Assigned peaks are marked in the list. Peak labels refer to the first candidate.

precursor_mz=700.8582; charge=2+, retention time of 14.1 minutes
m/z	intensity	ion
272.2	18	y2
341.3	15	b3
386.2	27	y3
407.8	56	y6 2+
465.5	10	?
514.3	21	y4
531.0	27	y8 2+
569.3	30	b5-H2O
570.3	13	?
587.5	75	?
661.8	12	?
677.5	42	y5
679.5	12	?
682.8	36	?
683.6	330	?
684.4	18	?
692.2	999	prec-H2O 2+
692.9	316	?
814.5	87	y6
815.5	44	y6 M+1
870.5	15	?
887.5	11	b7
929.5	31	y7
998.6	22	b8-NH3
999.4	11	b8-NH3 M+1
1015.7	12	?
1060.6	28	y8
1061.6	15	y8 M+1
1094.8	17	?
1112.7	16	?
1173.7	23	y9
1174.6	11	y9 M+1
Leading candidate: QVIMDHYKNPR
ID confidence: secure, 99%
Not ruled out: none close
Chemical formula: C61H97N19O17S | Monoisotopic mass: 1399.7031 Da | Intensity explained: 63% | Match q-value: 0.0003 | Protein: Zinc-dependent sulfurtransferase SufU (sufU, O32163) | Precursor neutral mass: 1399.702 Da | Stretches of unproven order: Q1-V2, P10-R11

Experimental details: Sample species: Bacillus subtilis subsp. subtilis str. 168. The sample: strain: 168 trp+; material: cells (intracellular proteins); extract: Arg-C digest; method: LTQ Orbitrap Elite, CID. Acquired with CID fragmentation. Fragment tolerance: 0.5 m/z.